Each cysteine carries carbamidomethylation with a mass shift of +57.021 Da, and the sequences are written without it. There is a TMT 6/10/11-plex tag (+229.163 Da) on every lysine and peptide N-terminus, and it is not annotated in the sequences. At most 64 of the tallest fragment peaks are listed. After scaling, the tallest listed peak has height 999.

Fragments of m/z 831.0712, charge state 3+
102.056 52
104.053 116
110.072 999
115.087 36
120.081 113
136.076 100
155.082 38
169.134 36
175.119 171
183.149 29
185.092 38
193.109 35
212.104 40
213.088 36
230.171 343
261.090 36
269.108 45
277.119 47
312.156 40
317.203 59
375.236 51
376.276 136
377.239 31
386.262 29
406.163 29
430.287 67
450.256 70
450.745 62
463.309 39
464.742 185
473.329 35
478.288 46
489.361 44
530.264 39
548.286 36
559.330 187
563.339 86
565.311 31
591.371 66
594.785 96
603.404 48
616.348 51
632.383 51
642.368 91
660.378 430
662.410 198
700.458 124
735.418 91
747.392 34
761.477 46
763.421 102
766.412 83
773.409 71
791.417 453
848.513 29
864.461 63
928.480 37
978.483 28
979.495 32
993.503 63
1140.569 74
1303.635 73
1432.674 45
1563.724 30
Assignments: 175.119: y1 +R, 565.311: y4 +NYL, 735.418: y6 +AV, 864.461: y7 +E, 993.503: y8 +E, 1140.569: y9 +F, 1303.635: y10 +Y, 1432.674: y11 +E, 1563.724: y12 +M, 317.203: b1 +S, 430.287: b2 +I, 559.330: b3 +E, 660.378: b4 +T, 791.417: b5 +M, 928.480: b6 +H, 464.742: b6^2+, 530.264: b7^2+ +M, 594.785: b8^2+ +E, 548.286: y4-NH3, 642.368: b4-H2O, 773.409: b5-H2O, 632.383: a4, 763.421: a5, 261.090: internal-ME, 269.108: internal-MH, 277.119: internal-FE, 406.163: internal-FEE, 102.056: E immonium, 104.053: M immonium, 110.072: H immonium, 120.081: F immonium, 136.076: Y immonium, 230.171: cleaved tag
Best candidate: SIETMHMEYFEEAVNYLR
Match confidence: 99%
Modified residues: only the fixed ones
Calculated mass: 2490.1762 Da
Precursor error: +6.2 ppm
Matched intensity: 72%
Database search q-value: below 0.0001
Precursor neutral mass: 2490.192 Da
Residues the ladder does not order: A13-V14, N15-L17
Probable co-eluting peptide: FTLAVSPVDPPGTPDYIDVTR (3+, m/z 830.45): 375.236: y3, 478.288: b2, 591.371: b3, 662.410: b4, 761.477: b5, 766.412: y6, 848.513: b6

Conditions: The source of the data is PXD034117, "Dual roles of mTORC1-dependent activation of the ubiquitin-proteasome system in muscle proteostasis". Organism of origin: Mus musculus. Recorded for this sample: material: skeletal muscle. The proteins underwent trypsin digestion. The mass spectrometer used for acquisition was Q Exactive HF.